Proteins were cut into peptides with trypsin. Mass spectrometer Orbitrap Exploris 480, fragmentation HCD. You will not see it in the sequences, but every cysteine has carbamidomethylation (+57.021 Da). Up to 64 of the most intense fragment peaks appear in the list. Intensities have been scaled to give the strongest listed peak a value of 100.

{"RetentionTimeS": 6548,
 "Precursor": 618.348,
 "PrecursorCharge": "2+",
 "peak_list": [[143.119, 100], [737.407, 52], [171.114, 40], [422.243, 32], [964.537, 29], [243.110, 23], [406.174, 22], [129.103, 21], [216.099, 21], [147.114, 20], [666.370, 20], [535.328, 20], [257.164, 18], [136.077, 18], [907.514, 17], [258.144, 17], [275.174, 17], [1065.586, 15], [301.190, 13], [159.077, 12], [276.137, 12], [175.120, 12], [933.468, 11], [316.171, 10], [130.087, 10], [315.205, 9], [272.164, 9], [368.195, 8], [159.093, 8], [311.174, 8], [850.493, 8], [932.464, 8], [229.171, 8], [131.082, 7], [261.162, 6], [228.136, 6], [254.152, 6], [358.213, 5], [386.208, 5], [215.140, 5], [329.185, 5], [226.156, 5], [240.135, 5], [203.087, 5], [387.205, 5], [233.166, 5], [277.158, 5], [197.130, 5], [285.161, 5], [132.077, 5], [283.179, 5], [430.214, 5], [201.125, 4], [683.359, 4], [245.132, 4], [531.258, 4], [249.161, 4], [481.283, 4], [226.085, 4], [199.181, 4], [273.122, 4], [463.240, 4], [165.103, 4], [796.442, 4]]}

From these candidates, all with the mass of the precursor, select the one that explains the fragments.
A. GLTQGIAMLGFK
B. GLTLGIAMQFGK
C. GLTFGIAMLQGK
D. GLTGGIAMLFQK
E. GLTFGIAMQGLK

GLTGGIAMLFQK, choice D. The b and y ions that match come to 6 for A, 5 for B, 5 for C, 14 for D and 5 for E.

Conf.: high
Fragment matches: y1 = 147.114 | y2 = 275.174 | y3 = 422.243 | y4 = 535.328 | y5 = 666.370 | y6 = 737.407 | y7 = 850.493 | y8 = 907.514 | y9 = 964.537 | y10 = 1065.586 | b2 = 171.114 | b3 = 272.164 | b4 = 329.185 | b5 = 386.208 | y1-H2O = 129.103 | y1-NH3 = 130.087 | y2-H2O = 257.164 | y2-NH3 = 258.144 | b3-H2O = 254.152 | b4-H2O = 311.174 | b5-H2O = 368.195 | b6-H2O = 481.283 | b8-H2O = 683.359 | b9-H2O = 796.442 | a2 = 143.119 | a4 = 301.190 | a5 = 358.213 | internal-TG-CO = 131.082 | internal-TG = 159.077 | internal-LT-H2O = 197.130 | internal-AM = 203.087 | internal-LT = 215.140 | internal-TGG = 216.099 | internal-GGI = 228.136 | internal-LF-CO = 233.166 | internal-ML = 245.132 | internal-LF = 261.162 | internal-FQ = 276.137 | internal-IAM = 316.171 | internal-AMLF = 463.240